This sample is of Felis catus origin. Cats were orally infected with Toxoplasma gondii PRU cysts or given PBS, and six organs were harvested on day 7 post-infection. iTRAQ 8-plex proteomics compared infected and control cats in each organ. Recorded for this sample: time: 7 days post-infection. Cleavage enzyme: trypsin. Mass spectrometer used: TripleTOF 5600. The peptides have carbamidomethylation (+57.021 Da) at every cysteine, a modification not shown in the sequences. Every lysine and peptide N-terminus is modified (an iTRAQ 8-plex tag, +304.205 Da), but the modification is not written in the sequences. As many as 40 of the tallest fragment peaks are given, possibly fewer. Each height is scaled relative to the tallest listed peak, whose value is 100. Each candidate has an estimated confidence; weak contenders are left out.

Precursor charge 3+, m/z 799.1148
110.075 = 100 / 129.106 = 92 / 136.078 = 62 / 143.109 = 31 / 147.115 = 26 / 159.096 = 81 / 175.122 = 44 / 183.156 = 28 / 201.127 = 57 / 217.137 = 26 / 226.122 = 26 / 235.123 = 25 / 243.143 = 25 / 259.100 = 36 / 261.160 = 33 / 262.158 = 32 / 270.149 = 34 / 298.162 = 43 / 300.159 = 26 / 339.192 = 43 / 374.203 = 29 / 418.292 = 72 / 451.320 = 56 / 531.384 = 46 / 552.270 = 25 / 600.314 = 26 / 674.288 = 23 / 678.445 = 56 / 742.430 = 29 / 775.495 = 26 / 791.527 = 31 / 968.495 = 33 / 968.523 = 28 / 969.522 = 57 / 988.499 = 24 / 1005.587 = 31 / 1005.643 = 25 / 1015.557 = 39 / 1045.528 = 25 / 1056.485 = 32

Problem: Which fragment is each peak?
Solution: Imm-H 110.075 | Imm-W 159.096 | y1 175.122 | b1 418.292 | b2 531.384 | b3 678.445 | y6 742.430 | b4 791.527 | y8 968.523 | b6 1005.643

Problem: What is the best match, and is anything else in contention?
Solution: LIFIVDVWHPELTPQQR [99%]

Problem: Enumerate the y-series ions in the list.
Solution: y1, y6 and y8.